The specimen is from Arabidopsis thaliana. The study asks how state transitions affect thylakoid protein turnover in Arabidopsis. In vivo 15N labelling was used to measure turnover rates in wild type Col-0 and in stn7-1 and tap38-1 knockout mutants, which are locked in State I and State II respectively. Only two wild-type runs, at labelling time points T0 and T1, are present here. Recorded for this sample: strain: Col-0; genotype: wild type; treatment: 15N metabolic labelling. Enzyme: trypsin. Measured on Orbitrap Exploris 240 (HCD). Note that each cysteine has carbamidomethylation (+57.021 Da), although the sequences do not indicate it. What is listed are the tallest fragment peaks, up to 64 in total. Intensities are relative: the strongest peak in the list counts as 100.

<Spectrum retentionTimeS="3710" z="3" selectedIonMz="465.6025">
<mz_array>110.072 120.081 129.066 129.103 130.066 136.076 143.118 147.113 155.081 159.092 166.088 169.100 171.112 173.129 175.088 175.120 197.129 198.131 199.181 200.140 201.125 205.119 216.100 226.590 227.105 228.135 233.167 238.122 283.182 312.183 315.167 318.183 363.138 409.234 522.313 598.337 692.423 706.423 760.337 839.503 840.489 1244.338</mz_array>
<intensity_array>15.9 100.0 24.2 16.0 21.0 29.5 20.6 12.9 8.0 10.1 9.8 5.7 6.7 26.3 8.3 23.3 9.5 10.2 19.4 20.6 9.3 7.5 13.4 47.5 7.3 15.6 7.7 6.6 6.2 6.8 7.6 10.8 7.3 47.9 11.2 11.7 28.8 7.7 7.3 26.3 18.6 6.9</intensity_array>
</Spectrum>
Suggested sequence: GASLNLFGLLPHR [0.99]
Molecular formula: C64H103N19O16
Calculated monoisotopic mass: 1393.7830 Da
Error: +1.9 ppm
Intensity explained: 59%
Observed mass: 1393.786 Da
Residues the ladder does not order: G1-A2, L4-L6, G8-L9
What each peak is:
m/z 110.072: imm(H)
m/z 120.081: imm(F)
m/z 129.066: b2
m/z 143.118: internal GL-CO
m/z 171.112: internal GL
m/z 173.129: internal SL-CO
m/z 175.120: y1
m/z 200.140: internal LN-CO
m/z 201.125: internal SL
m/z 205.119: y3²⁺
m/z 216.100: b3
m/z 228.135: internal LN
m/z 312.183: y2
m/z 315.167: internal SLN
m/z 318.183: internal LFG
m/z 409.234: y3
m/z 522.313: y4
m/z 692.423: y6
m/z 839.503: y7